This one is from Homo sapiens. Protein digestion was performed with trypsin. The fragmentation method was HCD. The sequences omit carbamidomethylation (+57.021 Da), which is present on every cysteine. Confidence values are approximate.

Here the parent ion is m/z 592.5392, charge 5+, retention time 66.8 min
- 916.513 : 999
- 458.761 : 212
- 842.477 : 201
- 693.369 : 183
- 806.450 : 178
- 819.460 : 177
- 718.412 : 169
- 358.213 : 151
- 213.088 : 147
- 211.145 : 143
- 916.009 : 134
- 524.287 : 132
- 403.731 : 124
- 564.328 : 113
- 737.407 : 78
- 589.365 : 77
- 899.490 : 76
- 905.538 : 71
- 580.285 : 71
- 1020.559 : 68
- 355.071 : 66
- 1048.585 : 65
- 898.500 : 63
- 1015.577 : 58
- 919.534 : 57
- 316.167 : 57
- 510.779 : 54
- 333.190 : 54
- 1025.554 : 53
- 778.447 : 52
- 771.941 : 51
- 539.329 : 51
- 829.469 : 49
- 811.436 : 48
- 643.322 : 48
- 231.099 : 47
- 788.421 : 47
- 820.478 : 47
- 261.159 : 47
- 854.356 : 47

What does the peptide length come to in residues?
Length: 26 residues.

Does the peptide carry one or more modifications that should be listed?
No, none.

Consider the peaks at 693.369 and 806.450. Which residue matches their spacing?
The gap amounts to 113.081; the matching residue is leucine or isoleucine (L/I) at residue mass 113.084.

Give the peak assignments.
211.15 -> int. PI, 213.09 -> int. TE-H2O, 231.10 -> int. TE, 261.16 -> int. IF, 358.21 -> int. PIF, 403.73 -> b7++, 458.76 -> y8++, 510.78 -> b9++, 524.29 -> b14+++, 580.29 -> b5+, 589.37 -> y5+, 693.37 -> b6+, 718.41 -> y6+, 737.41 -> b13++, 806.45 -> b7+, 819.46 -> y7+, 842.48 -> b15++, 898.50 -> y8-H2O+, 899.49 -> y8-NH3+, 916.01 -> b16++, 916.51 -> y8+, 1015.58 -> y9+, 1020.56 -> b9+

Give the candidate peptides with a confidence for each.
KGEHQILVDEKPVPIFLVPTENSIKK - 0.99

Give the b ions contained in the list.
b5, b6, b7, b9, b13, b14, b15 and b16.

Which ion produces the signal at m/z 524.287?
mz=524.287; ion=b14+++; description=the first 14 residues (KGEHQILVDEKPVP), charge 3+